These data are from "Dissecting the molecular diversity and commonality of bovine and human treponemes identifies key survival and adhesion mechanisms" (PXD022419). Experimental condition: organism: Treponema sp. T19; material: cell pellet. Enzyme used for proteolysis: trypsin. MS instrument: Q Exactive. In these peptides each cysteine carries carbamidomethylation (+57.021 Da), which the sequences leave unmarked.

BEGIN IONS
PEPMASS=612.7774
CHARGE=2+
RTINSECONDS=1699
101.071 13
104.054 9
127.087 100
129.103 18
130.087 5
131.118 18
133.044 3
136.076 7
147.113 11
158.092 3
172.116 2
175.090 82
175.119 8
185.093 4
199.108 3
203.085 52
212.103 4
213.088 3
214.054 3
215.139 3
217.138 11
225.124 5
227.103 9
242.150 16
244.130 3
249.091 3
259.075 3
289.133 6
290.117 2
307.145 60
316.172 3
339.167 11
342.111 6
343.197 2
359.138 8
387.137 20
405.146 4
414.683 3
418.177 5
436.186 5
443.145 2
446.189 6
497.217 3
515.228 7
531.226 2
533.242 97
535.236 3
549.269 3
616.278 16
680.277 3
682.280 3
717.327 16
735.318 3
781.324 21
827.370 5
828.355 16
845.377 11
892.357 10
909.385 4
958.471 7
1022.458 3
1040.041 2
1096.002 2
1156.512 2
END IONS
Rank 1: AMLQTM[+15.9949]PECK (99%)
Modifications: oxidation on M6
Elemental formula: C49H85N13O17S3
Theoretical neutral mass: 1223.5349 Da
Error: +4.4 ppm
Intensity explained: 66%
Bonds covered: 8 of 9
Protein: Small ribosomal subunit protein uS3 (rpsC, A0AA87NNQ9)
Residues: 41-50
Stretches of unproven order: A1-M2
Interpreted peaks: 533.24 [y4], 175.09 [a2], 307.15 [y2], 203.09 [b2], 781.32 [y6], 387.14 [int. PEC], 129.10 [y1-H2O], 717.33 [y6-CH4SO], 242.15 [int. LQ], 616.28 [y5-CH4SO], 101.07 [imm(Q)], 147.11 [y1], 892.36 [y7-NH3], 104.05 [imm(M)], 227.10 [int. PE], 958.47 [y8-CH4SO], 515.23 [y4-H2O], 446.19 [y7-H2O(2+)], 289.13 [y2-H2O], 130.09 [y1-NH3], 436.19 [y3], 418.18 [y3-H2O], 909.39 [y7], 1022.46 [y8], 249.09 [int. TM[+15.9949]], 199.11 [int. PE-CO], 680.28 [y5], 316.17 [b3], 133.04 [imm(C(cam))], 343.20 [int. LQT], 290.12 [y2-NH3]